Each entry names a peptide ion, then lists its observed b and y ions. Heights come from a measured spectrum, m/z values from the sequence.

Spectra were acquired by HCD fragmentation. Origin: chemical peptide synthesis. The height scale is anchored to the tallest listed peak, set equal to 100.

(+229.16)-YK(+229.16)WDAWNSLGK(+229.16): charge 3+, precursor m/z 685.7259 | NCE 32
375.749 | 4 b2^2 / 376.276 | 6 y1 / 393.234 | 3 b1 / 433.297 | 34 y2 / 468.789 | 4 b3^2 /
526.302 | 100 b4^2 / 546.381 | 16 y3 / 561.821 | 23 b5^2 / 633.413 | 24 y4 / 654.861 | 22 b6^2 /
711.882 | 28 b7^2 / 747.456 | 22 y5 / 755.398 | 18 b8^2 / 811.940 | 9 b9^2 / 831.972 | 6 y10^2 /
840.451 | 3 b10^2 / 933.536 | 8 y6 / 1004.573 | 28 y7 / 1051.598 | 6 b4 / 1119.600 | 2 y8 /
1122.635 | 6 b5 / 1305.679 | 2 y9 / 1308.714 | 2 b6 / 1422.757 | 1 b7

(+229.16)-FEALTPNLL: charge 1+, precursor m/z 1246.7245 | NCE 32
377.239 | 14 b1 / 456.282 | 10 y4 / 506.281 | 43 b2 / 557.329 | 4 y5 / 577.318 | 72 b3 /
690.402 | 93 b4 / 791.450 | 100 b5 / 870.493 | 1 y8 / 1002.546 | 11 b7 / 1115.630 | 7 b8

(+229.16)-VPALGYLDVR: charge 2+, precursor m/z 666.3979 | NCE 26
175.119 | 6 y1 / 274.187 | 100 y2 / 329.239 | 60 b1 / 497.328 | 2 b3 / 502.282 | 4 y9^2 /
610.413 | 4 b4 / 722.383 | 3 y6 / 830.497 | 3 b6 / 835.467 | 1 y7 / 906.504 | 1 y8 /
943.581 | 2 b7 / 1003.557 | 66 y9 / 1058.608 | 71 b8 / 1157.677 | 3 b9

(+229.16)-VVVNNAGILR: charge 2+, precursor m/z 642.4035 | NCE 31
175.119 | 55 y1 / 288.203 | 5 y2 / 329.239 | 54 b1 / 428.307 | 39 b2 / 458.309 | 5 y4 /
527.375 | 21 b3 / 529.346 | 8 y5 / 641.418 | 24 b4 / 643.389 | 15 y6 / 755.461 | 15 b5 /
757.432 | 35 y7 / 826.498 | 16 b6 / 856.500 | 45 y8 / 883.520 | 57 b7 / 955.568 | 100 y9 /
996.604 | 37 b8 / 1109.688 | 27 b9